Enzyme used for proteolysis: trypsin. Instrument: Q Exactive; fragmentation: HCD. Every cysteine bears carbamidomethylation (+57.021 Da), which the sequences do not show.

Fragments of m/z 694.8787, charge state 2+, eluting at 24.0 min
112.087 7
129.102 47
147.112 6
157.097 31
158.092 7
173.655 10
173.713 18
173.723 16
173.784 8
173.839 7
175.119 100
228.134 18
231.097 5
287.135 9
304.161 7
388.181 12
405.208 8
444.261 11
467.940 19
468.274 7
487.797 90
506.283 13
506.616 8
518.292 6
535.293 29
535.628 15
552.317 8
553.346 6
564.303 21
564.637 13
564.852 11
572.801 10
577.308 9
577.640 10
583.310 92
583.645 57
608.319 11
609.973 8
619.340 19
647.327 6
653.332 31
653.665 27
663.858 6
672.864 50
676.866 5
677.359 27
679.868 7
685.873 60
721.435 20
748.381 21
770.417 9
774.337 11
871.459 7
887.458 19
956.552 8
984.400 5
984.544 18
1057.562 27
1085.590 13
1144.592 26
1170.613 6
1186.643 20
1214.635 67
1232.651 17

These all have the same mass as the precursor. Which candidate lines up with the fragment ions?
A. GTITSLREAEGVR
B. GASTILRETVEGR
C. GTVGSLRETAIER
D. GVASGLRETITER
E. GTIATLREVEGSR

GVASGLRETITER, option D. Compare the matched b and y ions: 2 for A, 2 for B, 4 for C, 14 for D and 3 for E.

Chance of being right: 0.99
Marked peaks:
imm R-NH3: 112.087
a2: 129.102
b2: 157.097
y1-NH3: 158.092
y1: 175.119
b3: 228.134
int(ET): 231.097
y2-NH3: 287.135
y2: 304.161
y3-NH3: 388.181
y3: 405.208
y4: 518.292
y10-NH3(2+): 572.801
y11-NH3(2+): 608.319
y5: 619.340
p-H2O(2+): 685.873
y6: 748.381
b8: 770.417
b9: 871.459
y7-NH3: 887.458
a10: 956.552
b10: 984.544
y9-NH3: 1057.562
b11: 1085.590
y10-NH3: 1144.592
a12: 1186.643
b12: 1214.635
y11: 1232.651